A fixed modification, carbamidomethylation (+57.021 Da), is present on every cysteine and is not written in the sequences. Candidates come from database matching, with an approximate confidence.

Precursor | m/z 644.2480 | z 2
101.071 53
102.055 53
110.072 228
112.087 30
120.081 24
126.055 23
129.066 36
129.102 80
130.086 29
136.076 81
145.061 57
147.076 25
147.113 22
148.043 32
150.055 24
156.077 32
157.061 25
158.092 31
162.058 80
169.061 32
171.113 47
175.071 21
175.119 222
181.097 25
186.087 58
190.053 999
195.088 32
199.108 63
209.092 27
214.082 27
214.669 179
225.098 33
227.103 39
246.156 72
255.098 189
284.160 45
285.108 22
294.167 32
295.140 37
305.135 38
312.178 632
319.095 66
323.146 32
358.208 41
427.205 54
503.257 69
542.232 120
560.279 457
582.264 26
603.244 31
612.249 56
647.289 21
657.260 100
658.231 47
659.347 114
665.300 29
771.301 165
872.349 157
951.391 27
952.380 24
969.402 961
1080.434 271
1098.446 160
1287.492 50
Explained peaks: Imm-E at 102.055 | Imm-H at 110.072 | Imm-R-NH3 at 112.087 | y1-NH3 at 158.092 | a1 at 162.058 | int(PT-CO) at 171.113 | y1 at 175.119 | int(PT-H2O) at 181.097 | b1 at 190.053 | int(PT) at 199.108 | int(EP-H2O) at 209.092 | int(EP) at 227.103 | b2-CH4SO at 255.098 | y2-H2O at 294.167 | y2 at 312.178 | b2 at 319.095 | y3 at 427.205 | y4 at 542.232 | p-CH4SO^2 at 612.249 | y5 at 657.260 | int(PTNDDD) at 658.231 | y6 at 771.301 | y7 at 872.349 | y8-H2O at 951.391 | y8-NH3 at 952.380 | y8 at 969.402 | y9-H2O at 1080.434 | y9 at 1098.446 | p at 1287.492
Interpretation: [Acetyl]-M[Oxidation]EPTNDDDHR
Assignment confidence: secure, 99%
Could also be: nothing close
Modified residues: acetylation on the N-terminus and oxidation on M1; Formula: C49H74N16O23S; Calculated monoisotopic mass: 1286.4833 Da; Matched intensity: 72%; Bonds covered: 9 of 9; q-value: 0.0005

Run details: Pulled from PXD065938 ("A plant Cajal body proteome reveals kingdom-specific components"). The origin of the sample is Nicotiana benthamiana. Sample details: material: leaf; extract: streptavidin-enriched biotinylated proteins; treatment: biotin labelling; method: Q Exactive HF, top7; pooled peak list. Protease for the digest: trypsin. The software merged each recognised isotope cluster into one peak at charge 1.